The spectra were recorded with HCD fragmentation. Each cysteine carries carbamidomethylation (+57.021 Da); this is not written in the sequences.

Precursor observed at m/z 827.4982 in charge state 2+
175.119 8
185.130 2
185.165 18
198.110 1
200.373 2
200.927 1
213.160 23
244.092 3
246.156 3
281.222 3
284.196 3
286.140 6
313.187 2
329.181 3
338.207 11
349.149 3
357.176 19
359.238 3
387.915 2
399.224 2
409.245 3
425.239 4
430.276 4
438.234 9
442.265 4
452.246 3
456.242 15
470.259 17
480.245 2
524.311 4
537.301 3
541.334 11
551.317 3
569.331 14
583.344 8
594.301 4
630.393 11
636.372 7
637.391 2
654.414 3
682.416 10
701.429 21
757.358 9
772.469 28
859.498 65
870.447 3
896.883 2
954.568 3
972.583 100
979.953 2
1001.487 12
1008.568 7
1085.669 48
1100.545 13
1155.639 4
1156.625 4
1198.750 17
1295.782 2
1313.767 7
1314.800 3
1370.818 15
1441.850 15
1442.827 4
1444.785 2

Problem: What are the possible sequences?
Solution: VLAGDLILSAASIALAR
Estimated confidence: 99%

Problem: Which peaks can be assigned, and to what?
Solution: 175.119 y1; 185.130 int(LA); 185.165 a2; 213.160 b2; 244.092 int(AGD); 246.156 y2; 284.196 b3; 286.140 int(GDL); 357.176 int(LAGD); 359.238 y3; 399.224 int(GDLI); 430.276 y4; 438.234 b5-H2O; 456.242 b5; 541.334 a6; 551.317 b6-H2O; 569.331 b6; 630.393 y6; 654.414 a7; 682.416 b7; 701.429 y7; 772.469 y8; 859.498 y9; 954.568 y10-H2O; 972.583 y10; 1085.669 y11; 1198.750 y12; 1313.767 y13; 1370.818 y14; 1441.850 y15

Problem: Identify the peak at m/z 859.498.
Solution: It is y9 at m/z 859.498: the last 9 residues (SAASIALAR), charge 1+.

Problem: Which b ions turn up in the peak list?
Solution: b2, b3, b5, b6 and b7.